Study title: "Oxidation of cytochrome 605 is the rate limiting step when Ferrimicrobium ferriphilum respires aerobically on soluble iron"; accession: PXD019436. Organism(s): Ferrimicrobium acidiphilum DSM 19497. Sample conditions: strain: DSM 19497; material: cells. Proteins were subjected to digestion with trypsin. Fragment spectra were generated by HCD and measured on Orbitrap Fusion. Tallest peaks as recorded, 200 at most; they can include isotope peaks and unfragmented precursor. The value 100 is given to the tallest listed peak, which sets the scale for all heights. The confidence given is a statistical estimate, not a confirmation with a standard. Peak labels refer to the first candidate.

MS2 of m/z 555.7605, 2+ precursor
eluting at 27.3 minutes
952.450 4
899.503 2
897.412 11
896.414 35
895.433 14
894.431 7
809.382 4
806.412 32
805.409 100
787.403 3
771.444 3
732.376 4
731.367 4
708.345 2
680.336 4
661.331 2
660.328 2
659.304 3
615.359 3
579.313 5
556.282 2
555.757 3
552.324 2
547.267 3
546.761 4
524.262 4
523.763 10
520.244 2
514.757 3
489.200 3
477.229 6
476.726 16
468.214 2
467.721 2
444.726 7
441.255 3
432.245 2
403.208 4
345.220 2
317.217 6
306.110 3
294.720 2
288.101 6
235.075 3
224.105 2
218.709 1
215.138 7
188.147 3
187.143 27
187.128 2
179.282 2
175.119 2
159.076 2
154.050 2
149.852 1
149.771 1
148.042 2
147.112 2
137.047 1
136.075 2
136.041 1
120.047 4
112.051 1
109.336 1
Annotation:
* 147.112 = y1+
* 317.217 = y3+
* 432.245 = y4+
* 579.313 = y5+
* 805.409 = y7+
* 403.208 = y7++
* 952.450 = y8+
* 476.726 = y8++
* 520.244 = y9++
* 159.076 = b2+
* 306.110 = b3+
* 787.403 = y7-H2O+
* 444.726 = y8-CH4SO++
* 467.721 = y8-H2O++
* 468.214 = y8-NH3++
* 288.101 = b3-H2O+
* 523.763 = precursor-CH4SO++
* 546.761 = precursor-H2O++
* 555.757 = precursor++
* 235.075 = int. SM(ox)
* 489.200 = int. PEFD
* 659.304 = int. PEFDGL
* 477.229 = y8++ iso1
* 524.262 = precursor-CH4SO++ iso1
* 547.267 = precursor-H2O++ iso1
* 806.412 = y7+ iso1
Hits:
- ASM(ox)PEFDGLK, confident
Formula: C48H75N11O17S; Theoretical neutral mass: 1109.5063 Da; Precursor mass error: +0.1 ppm; Explained intensity: 58%; Backbone bonds with an ion: 7 of 9; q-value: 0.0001; Source protein: Leucine-specific-binding protein (livK, A0A0D8FQH3); Location: 58-67; Protein's organism: Ferrimicrobium acidiphilum; Stretches of unproven order: P4-E5, G8-L9